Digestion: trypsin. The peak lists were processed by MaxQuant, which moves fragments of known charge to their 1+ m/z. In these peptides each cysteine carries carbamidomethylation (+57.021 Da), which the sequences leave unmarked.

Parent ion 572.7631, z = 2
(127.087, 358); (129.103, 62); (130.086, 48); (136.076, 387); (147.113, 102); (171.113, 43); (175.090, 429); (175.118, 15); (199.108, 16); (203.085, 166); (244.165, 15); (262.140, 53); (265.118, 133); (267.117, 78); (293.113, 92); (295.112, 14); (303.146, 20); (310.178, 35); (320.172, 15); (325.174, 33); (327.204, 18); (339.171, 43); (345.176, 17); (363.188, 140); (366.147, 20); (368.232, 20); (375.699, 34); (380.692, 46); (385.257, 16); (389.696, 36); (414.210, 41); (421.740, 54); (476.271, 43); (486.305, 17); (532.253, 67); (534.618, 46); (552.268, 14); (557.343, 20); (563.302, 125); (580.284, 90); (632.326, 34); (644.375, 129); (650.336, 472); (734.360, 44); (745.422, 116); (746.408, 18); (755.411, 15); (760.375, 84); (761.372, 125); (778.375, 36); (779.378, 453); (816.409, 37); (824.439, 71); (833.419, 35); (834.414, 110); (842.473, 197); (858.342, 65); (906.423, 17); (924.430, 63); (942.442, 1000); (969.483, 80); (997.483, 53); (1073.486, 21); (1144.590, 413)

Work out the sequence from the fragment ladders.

With m/z 572.7631 and charge 2+, the precursor has a neutral mass of 1143.512 Da.

From the C-terminus, the y series, with water plus one proton (19.018) as its origin:
y1 147.113: +128.095 = K
y2 262.140: +115.027 = D
y3 363.188: +101.048 = T
y4 476.271: +113.083 = L/I
y5 563.302: +87.031 = S
y6 650.336: +87.034 = S
y7 779.378: +129.042 = E
y8 942.442: +163.064 = Y
y9 1073.486: +131.044 = M
MH+ exceeds the last y ion by 71.03, corresponding to A

b ladder from the N-terminus, baseline proton = 1.007:
b2 203.085: +202.078 = a gap (could be A + M, or D + S, or T + T, in either order)
b3 366.147: +163.062 = Y

Spectrum assigned to AMYESSLTDK (calc. 1143.512 Da). Note that the steps do not separate L from I.

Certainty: very strong
Peaks accounted for:
y1-H2O	129.10
y1-NH3	130.09
imm(Y)	136.08
y1	147.11
a2	175.09
b2	203.09
y2	262.14
int YE-CO	265.12
int MY-CO	267.12
int YE	293.11
int MY	295.11
y3-H2O	345.18
y3	363.19
b3	366.15
y4	476.27
y5	563.30
y6-H2O	632.33
y6	650.34
y7-H2O	761.37
y7	779.38
y8-H2O	924.43
y8	942.44
y9	1073.49